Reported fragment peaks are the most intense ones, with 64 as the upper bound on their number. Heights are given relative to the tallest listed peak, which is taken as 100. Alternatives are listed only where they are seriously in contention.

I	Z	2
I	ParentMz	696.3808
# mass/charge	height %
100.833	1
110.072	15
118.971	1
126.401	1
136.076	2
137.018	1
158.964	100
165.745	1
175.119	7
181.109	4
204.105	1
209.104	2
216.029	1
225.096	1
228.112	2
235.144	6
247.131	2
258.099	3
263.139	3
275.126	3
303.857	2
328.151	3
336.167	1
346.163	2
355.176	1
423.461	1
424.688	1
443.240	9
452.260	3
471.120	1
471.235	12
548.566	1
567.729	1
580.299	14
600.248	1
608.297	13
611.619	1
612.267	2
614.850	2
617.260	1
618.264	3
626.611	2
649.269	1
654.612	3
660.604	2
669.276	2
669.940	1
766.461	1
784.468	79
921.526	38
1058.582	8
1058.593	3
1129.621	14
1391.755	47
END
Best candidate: YVAHHPQASIIR, 0.99
Calculated mass: 1390.7470 Da
Precursor error: +0.1 ppm
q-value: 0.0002
Protein: Uncharacterized protein (NCAV_0607, A0A2K5AQ86)
Residues: 12-23
Protein's organism: Candidatus Nitrosocaldus
Observed mass: 1390.747 Da
Peaks accounted for:
y7: 784.47
p: 1391.76
y8: 921.53
imm H: 110.07
a5: 580.30
y10: 1129.62
b5: 608.30
b4: 471.24
a4: 443.24
y9: 1058.58
y1: 175.12
a2: 235.14
internal AH-CO: 181.11
internal HH: 275.13
y8-H2O++: 452.26
b2: 263.14
internal AH: 209.10
imm Y: 136.08
internal AHH: 346.16
y11++: 614.85
internal HH-CO: 247.13
y7-H2O: 766.46

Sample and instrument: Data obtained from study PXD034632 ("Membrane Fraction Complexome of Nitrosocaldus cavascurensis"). The origin of the sample is Candidatus Nitrosocaldus cavascurensis. Proteins were subjected to digestion with trypsin. The experiment used Q Exactive HF as its mass spectrometer. These are deconvoluted peaks, so an ion of higher charge, the precursor included, can appear at its 1+ m/z.